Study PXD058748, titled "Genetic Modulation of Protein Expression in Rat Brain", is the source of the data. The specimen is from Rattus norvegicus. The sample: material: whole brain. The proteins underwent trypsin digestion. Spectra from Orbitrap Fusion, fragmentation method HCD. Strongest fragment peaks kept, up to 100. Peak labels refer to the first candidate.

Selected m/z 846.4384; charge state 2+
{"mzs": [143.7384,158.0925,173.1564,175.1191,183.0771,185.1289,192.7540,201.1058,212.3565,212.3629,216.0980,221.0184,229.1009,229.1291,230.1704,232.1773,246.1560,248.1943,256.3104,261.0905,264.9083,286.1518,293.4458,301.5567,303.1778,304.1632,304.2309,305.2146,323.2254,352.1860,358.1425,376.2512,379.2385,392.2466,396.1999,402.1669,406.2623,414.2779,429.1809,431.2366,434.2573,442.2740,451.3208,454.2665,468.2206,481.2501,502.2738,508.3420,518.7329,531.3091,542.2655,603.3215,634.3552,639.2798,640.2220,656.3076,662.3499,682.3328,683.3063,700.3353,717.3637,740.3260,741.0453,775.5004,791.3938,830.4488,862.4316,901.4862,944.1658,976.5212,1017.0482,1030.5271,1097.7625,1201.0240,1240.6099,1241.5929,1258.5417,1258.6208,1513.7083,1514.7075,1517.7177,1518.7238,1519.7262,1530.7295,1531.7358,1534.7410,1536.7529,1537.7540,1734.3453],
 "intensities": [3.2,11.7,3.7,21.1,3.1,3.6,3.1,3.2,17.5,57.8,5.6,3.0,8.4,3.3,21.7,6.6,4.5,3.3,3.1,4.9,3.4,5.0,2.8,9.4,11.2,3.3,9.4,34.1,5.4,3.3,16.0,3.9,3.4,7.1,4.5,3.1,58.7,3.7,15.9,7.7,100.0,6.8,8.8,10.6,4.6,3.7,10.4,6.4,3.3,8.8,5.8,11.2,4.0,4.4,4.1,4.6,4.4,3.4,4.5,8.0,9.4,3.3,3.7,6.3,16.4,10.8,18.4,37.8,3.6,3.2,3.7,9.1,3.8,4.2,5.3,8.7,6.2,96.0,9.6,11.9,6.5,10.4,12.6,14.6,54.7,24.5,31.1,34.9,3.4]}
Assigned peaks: 175.1191 y1, 246.1560 y2, 303.1778 y3, 431.2366 y4, 502.2738 y5, 603.3215 y6, 717.3637 y7, 830.4488 y8, 901.4862 y9, 1030.5271 y10, 1258.6208 y12, 434.2573 b1, 531.3091 b2, 662.3499 b3, 791.3938 b4, 862.4316 b5, 158.0925 y1-NH3, 229.1291 y2-NH3, 286.1518 y3-NH3, 700.3353 y7-NH3, 1240.6099 y12-H2O, 1241.5929 y12-NH3, 406.2623 a1, 634.3552 a3, 185.1289 int. AL, 201.1058 int. PM-CO, 216.0980 int. NT, 229.1009 int. PM, 261.0905 int. ME, 358.1425 int. PME, 429.1809 int. PMEA, 542.2655 int. PMEAL, 656.3076 int. PMEALN, 305.2146 whole tag
ID: (tmtpro)-EPMEALNTAQGAR
Confidence: confident
Lower-ranked matches: none found
Formula: C64[13C]7H119N19[15N]2O24S
Calculated monoisotopic mass: 1690.8633 Da
Precursor mass error: -0.6 ppm
Matched intensity: 54%
Bond coverage: 12 of 12
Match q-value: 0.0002
Protein match: RGD1563224 protein (Tmem65, A1L1L9)
Residues: 55-67
Organism: Rattus norvegicus
Order not shown by the fragments: none